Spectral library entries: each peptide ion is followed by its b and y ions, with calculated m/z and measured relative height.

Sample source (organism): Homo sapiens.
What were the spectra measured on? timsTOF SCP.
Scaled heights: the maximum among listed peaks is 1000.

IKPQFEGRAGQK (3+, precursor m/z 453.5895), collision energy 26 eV
> (373.201 521) y7 2+
> (446.735 551) y8 2+
> (510.765 428) y9 2+
> (559.291 1000) y10 2+
> (614.366 362) b5
> (616.353 357) y6
> (623.339 791) y11 2+
> (745.395 46) y7
> (892.464 495) y8

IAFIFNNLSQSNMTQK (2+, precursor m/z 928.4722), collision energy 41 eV
> (275.171 524) y2
> (332.197 377) b3
> (376.219 746) y3
> (445.281 1000) b4
> (507.260 631) y4
> (592.349 524) b5
> (621.302 590) y5
> (706.392 565) b6
> (708.334 762) y6
> (923.425 164) y8
> (1036.509 377) y9
> (1150.552 885) y10
> (1264.595 82) y11
> (1411.663 467) y12

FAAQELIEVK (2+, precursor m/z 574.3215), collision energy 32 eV
> (219.113 1000) b2
> (290.150 688) b3
> (375.224 664) y3
> (418.208 680) b4
> (488.308 459) y4
> (547.251 377) b5
> (601.392 517) y5
> (730.435 976) y6
> (858.493 615) y7
> (929.530 836) y8
> (1000.567 738) y9

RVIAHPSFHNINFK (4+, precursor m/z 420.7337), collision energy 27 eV
> (289.182 301) b5 2+
> (386.709 760) y6 2+
> (408.224 486) y3
> (440.298 978) b4
> (577.357 749) b5
> (635.351 1000) y5
> (761.442 383) b7
> (908.510 317) b8

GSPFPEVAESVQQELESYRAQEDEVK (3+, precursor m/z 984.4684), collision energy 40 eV
> (246.181 579) y2
> (375.224 273) y3
> (389.182 1000) b4
> (486.235 453) b5
> (490.251 408) y4
> (612.796 498) y10 2+
> (615.277 336) b6
> (714.346 377) b7
> (785.383 121) b8
> (818.389 646) y7
> (862.410 646) y14 2+
> (914.425 40) b9
> (926.440 377) y15 2+
> (1019.490 363) y17 2+
> (1100.526 354) b11
> (1119.530 359) y19 2+
> (1233.585 269) y21 2+
> (1282.112 422) y22 2+

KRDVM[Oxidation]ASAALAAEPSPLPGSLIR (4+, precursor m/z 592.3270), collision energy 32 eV
> (321.700 595) y6 2+
> (401.287 304) y3
> (402.705 443) b7 2+
> (438.224 433) b8 2+
> (473.742 422) b9 2+
> (488.319 35) y4
> (530.284 284) b10 2+
> (545.341 436) y5
> (565.803 381) b11 2+
> (601.322 329) b12 2+
> (642.393 1000) y6
> (646.334 218) b5
> (665.843 301) b13 2+
> (714.369 495) b14 2+
> (755.477 287) y7
> (757.885 260) b15 2+
> (852.530 156) y8
> (939.562 349) y9
> (946.477 235) b9
> (1036.615 90) y10
> (1059.562 38) b10
> (1201.636 228) b12

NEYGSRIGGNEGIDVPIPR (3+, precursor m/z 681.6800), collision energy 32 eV
> (482.309 879) y4
> (551.210 1000) b5
> (581.377 612) y5
> (674.318 448) b13 2+
> (696.404 862) y6
> (790.431 819) y15 2+
> (818.942 586) y16 2+
> (820.395 629) b7
> (866.509 526) y8
> (900.474 828) y17 2+
> (934.438 414) b9

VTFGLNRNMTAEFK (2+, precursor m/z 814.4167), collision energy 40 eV
> (294.181 830) y2
> (348.192 613) b3
> (405.213 953) b4
> (423.224 727) y3
> (494.261 1000) y4
> (1110.536 226) y9
> (1205.609 481) b11

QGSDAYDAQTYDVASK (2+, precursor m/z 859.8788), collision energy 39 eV
> (234.145 127) y2
> (273.119 721) b3
> (305.182 721) y3
> (388.146 558) b4
> (404.250 430) y4
> (459.183 497) b5
> (519.277 448) y5
> (622.247 200) b6
> (682.341 673) y6
> (737.274 806) b7
> (783.388 1000) y7
> (808.311 218) b8
> (911.447 697) y8
> (936.369 630) b9
> (982.484 570) y9
> (1037.417 412) b10
> (1097.511 473) y10
> (1260.574 352) y11
> (1315.507 236) b12
> (1414.576 352) b13

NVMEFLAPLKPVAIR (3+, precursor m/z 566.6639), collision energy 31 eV
> (359.240 794) y3
> (447.300 868) y8 2+
> (474.202 250) b4
> (482.819 1000) y9 2+
> (539.361 846) y10 2+
> (555.361 684) y5
> (612.895 632) y11 2+
> (677.416 581) y12 2+
> (683.456 485) y6
> (742.937 603) y13 2+
> (792.471 360) y14 2+
> (796.540 640) y7
> (893.593 676) y8
> (964.630 434) y9

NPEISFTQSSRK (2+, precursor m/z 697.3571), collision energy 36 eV
> (303.214 745) y2
> (341.146 858) b3
> (390.246 443) y3
> (454.230 755) b4
> (541.262 547) b5
> (605.337 736) y5
> (688.330 443) b6
> (706.384 566) y6
> (789.378 566) b7
> (853.453 566) y7
> (940.485 1000) y8
> (1053.569 623) y9